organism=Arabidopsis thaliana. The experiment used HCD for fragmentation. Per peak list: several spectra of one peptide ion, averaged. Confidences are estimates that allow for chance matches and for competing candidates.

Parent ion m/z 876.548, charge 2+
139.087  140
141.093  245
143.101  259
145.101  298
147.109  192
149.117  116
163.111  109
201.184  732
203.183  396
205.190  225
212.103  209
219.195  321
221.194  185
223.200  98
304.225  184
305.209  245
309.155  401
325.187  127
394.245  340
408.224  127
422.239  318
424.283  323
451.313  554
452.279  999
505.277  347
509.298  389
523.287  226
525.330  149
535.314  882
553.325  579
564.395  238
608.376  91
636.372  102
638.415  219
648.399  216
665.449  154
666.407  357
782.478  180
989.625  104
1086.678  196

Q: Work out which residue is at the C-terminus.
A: K, that is, lysine.

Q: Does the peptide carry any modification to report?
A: Yes, the following: an iTRAQ 8-plex tag on the N-terminus and an iTRAQ 8-plex tag on K10.

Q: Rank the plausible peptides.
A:
- (+304.21)-FTLPPNLTLK(+304.21) - confident

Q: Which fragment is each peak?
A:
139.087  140 ?
141.093  245 ?
143.101  259 ?
145.101  298 ?
147.109  192 ?
149.117  116 ?
163.111  109 ?
201.184  732 ?
203.183  396 ?
205.190  225 ?
212.103  209 int. PN
219.195  321 ?
221.194  185 ?
223.200  98 ?
304.225  184 ?
305.209  245 intact tag
309.155  401 int. PPN
325.187  127 int. PNL
394.245  340 ?
408.224  127 ?
422.239  318 int. LPPN
424.283  323 a(1)
451.313  554 y(1)
452.279  999 b(1)
505.277  347 ?
509.298  389 ?
523.287  226 int. PPNLT
525.330  149 a(2)
535.314  882 b(2)-H2O
553.325  579 b(2)
564.395  238 y(2)
608.376  91 ?
636.372  102 int. PPNLTL
638.415  219 a(3)
648.399  216 b(3)-H2O
665.449  154 y(3)
666.407  357 b(3)
782.478  180 ?
989.625  104 y(6)
1086.678  196 y(7)

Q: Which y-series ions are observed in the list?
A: y1, y2, y3, y6 and y7.

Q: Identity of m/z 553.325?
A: The ion b(2) gives the peak at m/z 553.325; it corresponds to the first 2 residues (FT), charge 1+.

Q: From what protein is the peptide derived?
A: Glycolate oxidase 1 (GLO1, Q9LRR9), residues 172 to 181 (not unique: other genes encoding it, 1).

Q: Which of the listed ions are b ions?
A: b1, b2 and b3.